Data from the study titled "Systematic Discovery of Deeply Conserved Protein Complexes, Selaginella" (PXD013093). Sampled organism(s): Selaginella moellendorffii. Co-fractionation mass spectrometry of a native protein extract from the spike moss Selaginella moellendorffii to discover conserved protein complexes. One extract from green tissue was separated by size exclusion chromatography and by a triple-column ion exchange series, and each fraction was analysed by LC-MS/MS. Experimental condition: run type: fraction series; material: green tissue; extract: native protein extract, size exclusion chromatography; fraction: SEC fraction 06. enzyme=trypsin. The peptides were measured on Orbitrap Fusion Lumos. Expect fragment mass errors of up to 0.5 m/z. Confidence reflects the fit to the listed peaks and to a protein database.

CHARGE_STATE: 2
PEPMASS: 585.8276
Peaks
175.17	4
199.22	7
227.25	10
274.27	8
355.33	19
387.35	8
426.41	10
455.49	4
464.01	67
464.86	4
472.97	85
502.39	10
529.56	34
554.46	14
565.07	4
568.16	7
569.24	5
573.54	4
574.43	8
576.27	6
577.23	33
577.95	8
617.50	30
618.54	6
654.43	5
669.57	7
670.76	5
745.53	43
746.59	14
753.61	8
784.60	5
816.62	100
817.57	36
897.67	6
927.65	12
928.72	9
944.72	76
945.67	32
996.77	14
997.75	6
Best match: ILQAQDDLVR (99%)
Calculated mass: 1169.6404 Da | Mass error: +0.2 ppm | Explained intensity: 90% | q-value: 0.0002 | Organism: Selaginella moellendorffii | Observed mass: 1169.641 Da
Fragment ions: 175.17 -> y1, 274.27 -> y2, 387.35 -> y3, 502.39 -> y4, 617.50 -> y5, 745.53 -> y6, 816.62 -> y7, 944.72 -> y8, 472.97 -> y8(2+), 529.56 -> y9(2+), 227.25 -> b2, 355.33 -> b3, 426.41 -> b4, 554.46 -> b5, 669.57 -> b6, 784.60 -> b7, 897.67 -> b8, 996.77 -> b9, 927.65 -> y8-NH3, 464.01 -> y8-H2O(2+), 199.22 -> a2, 577.23 -> precursor-H2O(2+), 618.54 -> y5 iso1, 746.59 -> y6 iso1, 817.57 -> y7 iso1, 945.67 -> y8 iso1, 997.75 -> b9 iso1